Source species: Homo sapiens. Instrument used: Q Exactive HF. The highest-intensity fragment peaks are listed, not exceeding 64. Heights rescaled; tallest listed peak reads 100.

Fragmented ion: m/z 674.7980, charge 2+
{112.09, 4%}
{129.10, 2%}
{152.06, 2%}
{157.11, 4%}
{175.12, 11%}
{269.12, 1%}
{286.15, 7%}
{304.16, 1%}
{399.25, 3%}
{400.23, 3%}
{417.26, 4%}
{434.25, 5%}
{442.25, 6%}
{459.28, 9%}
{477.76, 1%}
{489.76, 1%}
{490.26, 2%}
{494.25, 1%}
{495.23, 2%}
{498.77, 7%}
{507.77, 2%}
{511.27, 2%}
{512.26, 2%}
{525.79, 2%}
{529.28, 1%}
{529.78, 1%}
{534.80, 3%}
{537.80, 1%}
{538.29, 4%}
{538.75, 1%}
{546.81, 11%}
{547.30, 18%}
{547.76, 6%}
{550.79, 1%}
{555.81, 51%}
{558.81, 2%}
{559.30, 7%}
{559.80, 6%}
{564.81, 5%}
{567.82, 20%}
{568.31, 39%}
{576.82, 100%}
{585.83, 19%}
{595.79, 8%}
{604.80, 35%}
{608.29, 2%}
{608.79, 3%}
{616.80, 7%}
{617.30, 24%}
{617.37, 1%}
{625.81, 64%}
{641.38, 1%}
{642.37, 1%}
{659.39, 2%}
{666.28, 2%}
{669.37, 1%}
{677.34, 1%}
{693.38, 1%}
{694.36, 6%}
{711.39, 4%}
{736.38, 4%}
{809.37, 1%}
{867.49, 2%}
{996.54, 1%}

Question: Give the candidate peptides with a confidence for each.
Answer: RERS[Phospho]LS[Phospho]RER
Reliability: 99%

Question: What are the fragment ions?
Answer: 112.09 is immonium R-NH3, 157.11 is y1-H2O, 175.12 is y1, 269.12 is b2-NH3, 286.15 is b2, 304.16 is y2, 442.25 is b3, 511.27 is b4-H3PO4, 529.28 is y4-H3PO4, 538.75 is b8-H3PO4²⁺, 547.76 is y8-H3PO4²⁺, 625.81 is precursor-H3PO4²⁺, 642.37 is y5-H3PO4, 666.28 is precursor-NH3²⁺, 809.37 is y6-H3PO4

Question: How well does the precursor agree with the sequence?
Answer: The mass error is +0.3 ppm, as the calculated m/z is 674.7978.

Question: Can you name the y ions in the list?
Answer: y1 and y2.

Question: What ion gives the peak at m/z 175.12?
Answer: Identity of m/z 175.12: y1 - the last residue (R), charge 1+.